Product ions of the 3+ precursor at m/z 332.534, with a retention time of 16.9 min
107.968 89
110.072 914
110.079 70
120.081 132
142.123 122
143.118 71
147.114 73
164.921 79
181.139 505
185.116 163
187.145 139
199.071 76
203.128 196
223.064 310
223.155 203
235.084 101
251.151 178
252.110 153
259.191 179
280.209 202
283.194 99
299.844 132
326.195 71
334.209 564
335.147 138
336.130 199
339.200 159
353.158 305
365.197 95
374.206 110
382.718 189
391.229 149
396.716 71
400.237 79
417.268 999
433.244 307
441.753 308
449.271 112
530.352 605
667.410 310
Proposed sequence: ITNHIHVR[+6.0201] - 99%
Elemental formula: C37[13C]6H72N16O11
Bonds covered: 7 of 7
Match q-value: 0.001
Protein: DNA replication licensing factor MCM2 (MCM2, P49736)
Taxon: Homo sapiens
Precursor neutral mass: 994.580 Da
Order taken from the database: none
Fragment matches: {"417.27": "y3", "110.07": "imm. H", "530.35": "y4", "334.21": "y5 2+", "181.14": "y1", "667.41": "y5", "441.75": "y7 2+", "433.24": "y7-NH3 2+", "353.16": "int TNH", "223.16": "int HI-CO", "280.21": "y2", "382.72": "y6-NH3 2+", "251.15": "int HI", "252.11": "int NH", "391.23": "y6 2+", "187.15": "a2", "335.15": "int TNH-H2O", "400.24": "y3-NH3"}

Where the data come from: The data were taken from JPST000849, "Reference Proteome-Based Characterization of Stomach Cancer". Species: Homo sapiens. The digestion used trypsin. Measured on Q Exactive (HCD).